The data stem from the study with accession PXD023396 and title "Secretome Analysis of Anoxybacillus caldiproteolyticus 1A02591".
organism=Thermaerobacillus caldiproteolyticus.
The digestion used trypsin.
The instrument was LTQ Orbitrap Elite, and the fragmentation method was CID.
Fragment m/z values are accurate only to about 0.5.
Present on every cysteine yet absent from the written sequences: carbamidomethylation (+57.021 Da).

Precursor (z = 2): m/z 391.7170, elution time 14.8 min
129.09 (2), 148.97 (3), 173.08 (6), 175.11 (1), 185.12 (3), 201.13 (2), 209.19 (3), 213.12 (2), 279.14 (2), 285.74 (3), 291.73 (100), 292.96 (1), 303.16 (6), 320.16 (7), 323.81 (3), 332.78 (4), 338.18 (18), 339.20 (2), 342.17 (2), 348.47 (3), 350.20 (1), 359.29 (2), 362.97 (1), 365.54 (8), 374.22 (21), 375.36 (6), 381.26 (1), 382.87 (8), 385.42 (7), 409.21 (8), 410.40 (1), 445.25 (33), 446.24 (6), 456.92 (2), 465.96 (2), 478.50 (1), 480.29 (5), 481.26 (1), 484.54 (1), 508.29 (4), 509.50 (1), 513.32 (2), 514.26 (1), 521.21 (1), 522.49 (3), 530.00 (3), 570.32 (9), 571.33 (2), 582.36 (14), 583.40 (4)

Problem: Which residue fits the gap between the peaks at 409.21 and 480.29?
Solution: The difference is 71.08, which corresponds to alanine (A), residue mass 71.04.

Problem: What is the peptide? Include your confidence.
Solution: SLHAAGAR
Confidence: 99%

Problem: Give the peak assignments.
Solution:
173.08  a2
291.73  y6++
303.16  y3
320.16  b3-H2O
338.18  b3
374.22  y4
375.36  y4 13C
409.21  b4
410.40  b4 13C
445.25  y5
446.24  y5 13C
480.29  b5
481.26  b5 13C
582.36  y6
583.40  y6 13C

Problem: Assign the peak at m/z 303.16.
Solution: The annotation at m/z 303.16 is y3, which stands for the last 3 residues (GAR), charge 1+.